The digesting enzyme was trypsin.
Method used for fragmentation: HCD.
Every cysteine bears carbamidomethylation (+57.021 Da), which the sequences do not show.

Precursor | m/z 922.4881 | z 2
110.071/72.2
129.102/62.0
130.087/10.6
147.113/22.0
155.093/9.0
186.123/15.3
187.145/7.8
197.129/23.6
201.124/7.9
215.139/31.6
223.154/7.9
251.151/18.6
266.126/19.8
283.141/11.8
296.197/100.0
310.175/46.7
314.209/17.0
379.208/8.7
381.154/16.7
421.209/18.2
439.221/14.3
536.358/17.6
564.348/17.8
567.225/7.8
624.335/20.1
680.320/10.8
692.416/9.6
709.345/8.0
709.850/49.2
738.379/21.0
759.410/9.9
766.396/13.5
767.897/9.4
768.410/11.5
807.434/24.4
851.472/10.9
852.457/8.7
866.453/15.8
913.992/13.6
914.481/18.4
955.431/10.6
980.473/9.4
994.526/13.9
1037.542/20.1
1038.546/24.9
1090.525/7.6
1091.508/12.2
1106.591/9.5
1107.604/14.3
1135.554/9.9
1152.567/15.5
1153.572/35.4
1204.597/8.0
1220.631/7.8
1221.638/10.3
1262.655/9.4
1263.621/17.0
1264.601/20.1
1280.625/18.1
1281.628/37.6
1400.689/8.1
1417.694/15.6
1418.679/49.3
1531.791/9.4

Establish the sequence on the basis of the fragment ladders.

Precursor m/z = 922.4881, charge = 2+, neutral mass = 1842.962 Da.

Reading the y ions from the C-terminus, with water plus a proton (19.018) as the start:
y1 147.113: +128.095 = K
y2 310.175: +163.062 = Y
y3 439.221: +129.046 = E
y5 624.335: +185.114 = tentatively G + K, order unknown
y6 738.379: +114.044 = N
y7 851.472: +113.093 = L/I
y8 1037.542: +186.070 = W
y9 1152.567: +115.025 = D
y10 1280.625: +128.058 = Q
y11 1417.694: +137.069 = H
What remains between the final y ion and the whole peptide (MH+)? 426.27 = an unresolved gap

b ions in order from the N-terminus, measured from a proton (1.007):
b2 215.139: +214.132 = tentatively L/I + T, order unknown
b3 314.209: +99.070 = V
b5 564.348: +250.139 = tentatively H + L/I, order unknown
b6 692.416: +128.068 = Q
b7 807.434: +115.018 = D
b9 1106.591: +299.157 = tentatively L/I + W, order unknown
b10 1220.631: +114.040 = N

The complement of y 1417.694 lies 113.07 from b 314.209: L/I

So far the sequence reads [214.132 Da]VLHQDWLN[185.114 Da]EYK, with masses in place of the unread parts. Leu and Ile weigh the same, so both are written L.

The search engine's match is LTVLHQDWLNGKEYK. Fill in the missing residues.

Gap 214.132 -> LT (214.132)
Gap 185.114 -> GK (185.116)
The whole peptide comes to 1842.963 Da, against 1842.962 measured.

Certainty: 0.99
Labelled peaks:
* 110.071 = imm(H)
* 129.102 = y1-18
* 130.087 = y1-17
* 147.113 = y1
* 186.123 = GK internal
* 187.145 = a2
* 197.129 = b2-18
* 201.124 = TV internal
* 215.139 = b2
* 223.154 = LH-28 internal
* 251.151 = LH internal
* 266.126 = HQ internal
* 296.197 = b3-18
* 310.175 = y2
* 314.209 = b3
* 379.208 = LHQ internal
* 381.154 = HQD internal
* 421.209 = y3-18
* 439.221 = y3
* 536.358 = a5
* 564.348 = b5
* 624.335 = y5
* 692.416 = b6
* 709.345 = y11^2
* 738.379 = y6
* 767.897 = b13^2
* 807.434 = b7
* 851.472 = y7
* 1037.542 = y8
* 1038.546 = y8 13C
* 1106.591 = b9
* 1135.554 = y9-17
* 1152.567 = y9
* 1220.631 = b10
* 1221.638 = b10 13C
* 1263.621 = y10-17
* 1280.625 = y10
* 1417.694 = y11